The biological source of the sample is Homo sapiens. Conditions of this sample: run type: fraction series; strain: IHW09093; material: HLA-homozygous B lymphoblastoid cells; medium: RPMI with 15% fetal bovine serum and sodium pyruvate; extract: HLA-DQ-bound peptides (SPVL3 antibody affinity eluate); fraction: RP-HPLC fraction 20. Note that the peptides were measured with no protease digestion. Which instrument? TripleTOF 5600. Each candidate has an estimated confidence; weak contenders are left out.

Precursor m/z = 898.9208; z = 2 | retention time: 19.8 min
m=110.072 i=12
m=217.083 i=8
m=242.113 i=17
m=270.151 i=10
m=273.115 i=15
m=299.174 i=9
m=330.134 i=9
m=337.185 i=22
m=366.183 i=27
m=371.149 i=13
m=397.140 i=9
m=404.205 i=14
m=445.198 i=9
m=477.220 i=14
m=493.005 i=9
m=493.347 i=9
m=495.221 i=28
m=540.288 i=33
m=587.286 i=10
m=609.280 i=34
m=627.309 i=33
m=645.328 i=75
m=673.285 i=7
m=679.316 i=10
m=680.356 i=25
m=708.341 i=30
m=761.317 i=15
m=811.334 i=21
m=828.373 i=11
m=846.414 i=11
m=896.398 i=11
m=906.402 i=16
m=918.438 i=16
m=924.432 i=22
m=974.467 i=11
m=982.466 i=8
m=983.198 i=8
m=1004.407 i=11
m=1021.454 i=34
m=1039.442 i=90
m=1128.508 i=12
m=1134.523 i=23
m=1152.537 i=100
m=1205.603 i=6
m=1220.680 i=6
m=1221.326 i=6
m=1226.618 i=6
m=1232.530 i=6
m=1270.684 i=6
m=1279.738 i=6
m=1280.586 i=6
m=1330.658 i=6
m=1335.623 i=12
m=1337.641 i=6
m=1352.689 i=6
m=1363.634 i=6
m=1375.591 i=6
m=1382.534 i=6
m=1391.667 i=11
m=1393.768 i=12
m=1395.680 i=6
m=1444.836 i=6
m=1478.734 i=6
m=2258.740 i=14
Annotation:
| m/z | ion |
|---|---|
| 404.205 | y4 |
| 645.328 | y7 |
| 974.467 | y10 |
| 366.183 | b3 |
| 495.221 | b4 |
| 609.280 | b5 |
| 708.341 | b6 |
| 924.432 | b8 |
| 1039.442 | b9 |
| 1152.537 | b10 |
| 846.414 | b16(2+) |
| 217.083 | y2-17 |
| 273.115 | y3-18 |
| 627.309 | y7-18 |
| 477.220 | b4-18 |
| 906.402 | b8-18 |
| 1021.454 | b9-18 |
| 1134.523 | b10-18 |
| 1232.530 | b11-17 |
| 1375.591 | b13-18 |
| 242.113 | int(PGS) |
| 299.174 | int(LGQ) |
| 445.198 | int(DTDL) |
| 540.288 | int(PGSLGQ) |
| 110.072 | imm H |
Candidates: {"DIHENVDTDLPGSLGQS": "99%"}
Mods: none; Mass error: +2.6 ppm; Backbone bonds with an ion: 10 of 16; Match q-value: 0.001; Protein: Jupiter microtubule associated homolog 1 (JPT1, Q9UK76); Species: Homo sapiens; Residues whose order the peaks leave open: D1-H3, P11-S13, L14-Q16